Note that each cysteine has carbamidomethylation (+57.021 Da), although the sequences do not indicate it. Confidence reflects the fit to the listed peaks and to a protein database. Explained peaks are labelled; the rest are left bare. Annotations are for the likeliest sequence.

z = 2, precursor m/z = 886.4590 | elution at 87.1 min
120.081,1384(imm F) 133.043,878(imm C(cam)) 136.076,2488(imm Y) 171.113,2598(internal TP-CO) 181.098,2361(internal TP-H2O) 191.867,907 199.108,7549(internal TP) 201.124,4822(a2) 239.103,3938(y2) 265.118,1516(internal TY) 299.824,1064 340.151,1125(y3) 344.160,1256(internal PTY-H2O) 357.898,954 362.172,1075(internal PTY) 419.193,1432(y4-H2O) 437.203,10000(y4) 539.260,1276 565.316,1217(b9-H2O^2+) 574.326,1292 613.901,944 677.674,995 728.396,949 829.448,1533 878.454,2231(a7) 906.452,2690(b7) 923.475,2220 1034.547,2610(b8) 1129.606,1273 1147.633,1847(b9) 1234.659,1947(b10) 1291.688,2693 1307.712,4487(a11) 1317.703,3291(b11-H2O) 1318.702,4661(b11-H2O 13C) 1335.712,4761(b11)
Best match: DICFRTLKLSTPTYG
Est. probability: 99%
Modified residues: only the fixed ones; Chemical formula: C79H126N20O24S; Precursor error: +3.4 ppm; Cleavages seen: 7 of 14; Precursor neutral mass: 1770.903 Da; Order not fixed by the main ion series: D1-L7, Y14-G15

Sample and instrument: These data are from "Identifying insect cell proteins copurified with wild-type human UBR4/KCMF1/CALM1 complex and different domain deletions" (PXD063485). Sample from Trichoplusia ni. The sample: strain: High Five cells; material: purified recombinant human UBR4/KCMF1/CALM1 complex with copurified insect proteins; extract: HisTrap affinity and size-exclusion purification. Protein cleavage by Asp-N. Note that the data were acquired on Orbitrap Exploris 480 with HCD fragmentation.